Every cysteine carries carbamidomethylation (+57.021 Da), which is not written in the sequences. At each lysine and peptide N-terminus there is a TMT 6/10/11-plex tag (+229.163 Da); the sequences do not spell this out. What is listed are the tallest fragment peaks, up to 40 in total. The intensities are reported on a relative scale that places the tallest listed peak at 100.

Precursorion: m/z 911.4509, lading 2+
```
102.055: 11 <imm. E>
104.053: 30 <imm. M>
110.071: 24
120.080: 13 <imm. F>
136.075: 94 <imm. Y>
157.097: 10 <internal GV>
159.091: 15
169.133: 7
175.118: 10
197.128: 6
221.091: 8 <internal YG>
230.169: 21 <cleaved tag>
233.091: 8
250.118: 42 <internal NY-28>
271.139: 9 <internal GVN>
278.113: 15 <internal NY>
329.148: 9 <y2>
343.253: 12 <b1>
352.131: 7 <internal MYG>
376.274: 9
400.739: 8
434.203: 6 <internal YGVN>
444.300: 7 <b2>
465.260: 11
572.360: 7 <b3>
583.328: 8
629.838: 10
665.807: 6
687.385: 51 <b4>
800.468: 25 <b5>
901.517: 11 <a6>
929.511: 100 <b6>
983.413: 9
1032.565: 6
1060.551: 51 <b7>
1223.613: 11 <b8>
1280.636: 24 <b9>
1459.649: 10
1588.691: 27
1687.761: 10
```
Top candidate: ITQDLEMYGVNYF - firm
Formula: C81[13C]4H125N16[15N]O25S
Precursor error: +0.8 ppm
Intensity explained: 76%
Bonds covered: 10 of 12
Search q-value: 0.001
Species: Nematostella vectensis
Cleavage: one end was not made by the enzyme

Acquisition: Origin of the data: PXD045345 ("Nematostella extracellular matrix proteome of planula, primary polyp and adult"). Organism of origin: Nematostella vectensis. Experimental condition: material: decellularized mesoglea (extracellular matrix). enzyme=trypsin. The peptides were measured on Q Exactive.